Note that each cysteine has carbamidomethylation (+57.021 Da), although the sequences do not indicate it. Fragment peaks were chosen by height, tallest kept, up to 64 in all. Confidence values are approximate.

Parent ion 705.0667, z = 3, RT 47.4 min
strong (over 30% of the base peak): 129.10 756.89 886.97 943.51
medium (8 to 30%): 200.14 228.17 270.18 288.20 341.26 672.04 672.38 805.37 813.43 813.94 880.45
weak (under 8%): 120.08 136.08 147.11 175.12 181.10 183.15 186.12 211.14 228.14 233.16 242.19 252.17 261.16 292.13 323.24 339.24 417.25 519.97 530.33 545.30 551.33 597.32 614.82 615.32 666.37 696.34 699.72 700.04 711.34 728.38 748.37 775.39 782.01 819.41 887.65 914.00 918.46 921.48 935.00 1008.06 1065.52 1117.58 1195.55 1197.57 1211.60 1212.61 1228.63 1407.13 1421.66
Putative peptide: VKLFIGNLPREATEQEIR, 0.99
Elemental formula: C94H157N27O28 | Theoretical neutral mass: 2112.1691 Da | Matched intensity: 67% | Bond coverage: 12 of 17 | Precursor neutral mass: 2112.178 Da
Ions assigned:
- immonium F, 120.08
- y1, 175.12
- internal-NL-CO, 200.14
- b2-NH3, 211.14
- internal-NL, 228.14
- b2, 228.17
- internal-LF-CO, 233.16
- internal-KL, 242.19
- internal-LF, 261.16
- y2, 288.20
- b3-H2O, 323.24
- b3, 341.26
- y3, 417.25
- y4, 545.30
- y10++, 614.82
- y17+++, 672.04
- y17+++ 13C, 672.38
- y12++, 728.38
- y13-NH3++, 748.37
- y13++, 756.89
- y6, 775.39
- y14++, 813.43
- y14++ 13C, 813.94
- y15++, 886.97
- y16-NH3++, 935.00
- y16++, 943.51
- y10-NH3, 1211.60
- y10-NH3 13C, 1212.61
- y10, 1228.63

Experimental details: Organism of origin: Homo sapiens. Protease for the digest: trypsin. Fragmentation used: HCD.